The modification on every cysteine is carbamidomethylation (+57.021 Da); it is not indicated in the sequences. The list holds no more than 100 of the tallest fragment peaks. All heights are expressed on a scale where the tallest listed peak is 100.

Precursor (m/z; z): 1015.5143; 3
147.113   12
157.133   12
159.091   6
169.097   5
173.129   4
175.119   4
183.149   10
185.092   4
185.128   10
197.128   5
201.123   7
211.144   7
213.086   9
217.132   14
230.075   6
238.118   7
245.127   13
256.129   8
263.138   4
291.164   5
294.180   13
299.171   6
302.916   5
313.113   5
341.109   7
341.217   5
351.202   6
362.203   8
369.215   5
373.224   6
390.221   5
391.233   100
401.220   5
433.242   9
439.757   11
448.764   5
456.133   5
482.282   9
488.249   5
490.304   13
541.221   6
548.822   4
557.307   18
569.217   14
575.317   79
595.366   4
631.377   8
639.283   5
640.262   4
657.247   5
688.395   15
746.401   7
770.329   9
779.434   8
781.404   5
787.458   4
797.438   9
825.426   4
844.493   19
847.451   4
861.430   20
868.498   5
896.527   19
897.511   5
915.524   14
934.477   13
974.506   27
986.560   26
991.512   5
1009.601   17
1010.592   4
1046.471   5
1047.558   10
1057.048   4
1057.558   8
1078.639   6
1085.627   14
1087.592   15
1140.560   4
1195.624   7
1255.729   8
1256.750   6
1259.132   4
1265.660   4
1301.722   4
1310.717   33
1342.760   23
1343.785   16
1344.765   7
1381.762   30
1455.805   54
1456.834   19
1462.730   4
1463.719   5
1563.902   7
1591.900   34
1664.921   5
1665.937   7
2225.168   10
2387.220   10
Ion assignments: y1 +K (147.113), y2 +F (294.180), y3 +P (391.233), y5 +PS (575.317), y6 +I (688.395), y7 +V (787.458), y8 +G (844.493), y9 +A (915.524), y10 +A (986.560), y11 +V (1085.627), y13 +GL (1255.729), y14 +S (1342.760), y22 (2225.168), b2 +IA (185.128), y3-H2O (373.224), y5-H2O (557.307), y9-H2O (897.511), y21-H2O^2 (1047.558), b6-NH3 (569.217), b7-H2O (639.283), b7-NH3 (640.262), b10-H2O (1046.471), a2 (157.133), int VAAG (299.171), int GLVA (341.217)
Ranking:
1) IADDNGAYLMADMAHISGLVAAGVIPSPFK, 0.90
Modifications: none | Chemical formula: C136H214N34O41S2 | Theoretical neutral mass: 3043.5147 Da | Error: +2.1 ppm | Explained intensity: 38% | Order not shown by the fragments: I1-A2, D3-Y8, L9-I16, G18-L19, P26-S27

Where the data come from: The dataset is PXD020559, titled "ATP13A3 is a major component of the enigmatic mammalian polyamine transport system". The sample comes from Cricetulus griseus. The study asks why mutant Chinese hamster ovary cells (CHO-MG) take up less polyamine and resist the polyamine synthesis inhibitor MGBG. Label-free membrane proteomics compared four biological replicates each of wild-type CHO and CHO-MG cells, alongside genome sequencing and knockdown or complementation of ATP13A3. The sample: strain: CHO cells; material: cells; extract: membrane fraction. Protein cleavage by trypsin. Acquisition was done on Q Exactive HF. Note that fragments of known charge are reported as if singly charged.